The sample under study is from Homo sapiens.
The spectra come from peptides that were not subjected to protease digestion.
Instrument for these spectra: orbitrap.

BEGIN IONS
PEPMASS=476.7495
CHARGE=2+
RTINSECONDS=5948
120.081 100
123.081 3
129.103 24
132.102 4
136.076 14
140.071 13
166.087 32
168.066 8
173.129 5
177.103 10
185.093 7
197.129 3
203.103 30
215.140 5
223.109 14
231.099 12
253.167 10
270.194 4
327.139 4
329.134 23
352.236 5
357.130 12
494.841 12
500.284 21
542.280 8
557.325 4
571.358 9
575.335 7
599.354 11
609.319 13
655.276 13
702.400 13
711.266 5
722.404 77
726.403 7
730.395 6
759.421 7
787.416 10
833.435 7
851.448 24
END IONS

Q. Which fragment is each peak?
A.
166.087	y1
223.109	y2
609.319	y5
722.404	y6
851.448	y7
231.099	b2
500.284	b4
599.354	b5
730.395	b6
787.416	b7
833.435	y7-H2O
203.103	a2
571.358	a5
702.400	a6
759.421	a7
270.194	int(LR)
120.081	immonium F

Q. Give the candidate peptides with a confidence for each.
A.
- TELRVMGF: 0.99

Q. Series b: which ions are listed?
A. b2, b4, b5, b6 and b7.

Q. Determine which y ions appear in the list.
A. y1, y2, y5, y6 and y7.

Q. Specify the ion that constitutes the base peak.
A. The peak at m/z 120.081 comes from immonium F, that is, the immonium ion of phenylalanine.